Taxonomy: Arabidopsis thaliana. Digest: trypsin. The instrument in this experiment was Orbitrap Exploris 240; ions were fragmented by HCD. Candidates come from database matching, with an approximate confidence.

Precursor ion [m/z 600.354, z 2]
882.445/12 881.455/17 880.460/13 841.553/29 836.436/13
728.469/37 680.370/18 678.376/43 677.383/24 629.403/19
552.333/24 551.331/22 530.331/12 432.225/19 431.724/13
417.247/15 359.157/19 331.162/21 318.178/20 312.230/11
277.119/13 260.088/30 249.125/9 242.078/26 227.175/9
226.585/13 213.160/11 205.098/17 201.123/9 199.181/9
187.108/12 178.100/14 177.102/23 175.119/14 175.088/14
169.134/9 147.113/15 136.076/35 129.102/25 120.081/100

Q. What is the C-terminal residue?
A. Lysine, K.

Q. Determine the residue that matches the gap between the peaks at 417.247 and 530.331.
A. The spacing of 113.084 matches leucine or isoleucine (L/I), whose residue mass is 113.084.

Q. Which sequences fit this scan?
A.
  GSDVIVVLVGNK (0.99)

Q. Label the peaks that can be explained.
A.
m/z 129.102: y1-H2O
m/z 147.113: y1
m/z 242.078: b3-H2O
m/z 260.088: b3
m/z 312.230: VIV internal
m/z 318.178: y3
m/z 331.162: a4
m/z 359.157: b4
m/z 417.247: y4
m/z 530.331: y5
m/z 629.403: y6
m/z 728.469: y7
m/z 841.553: y8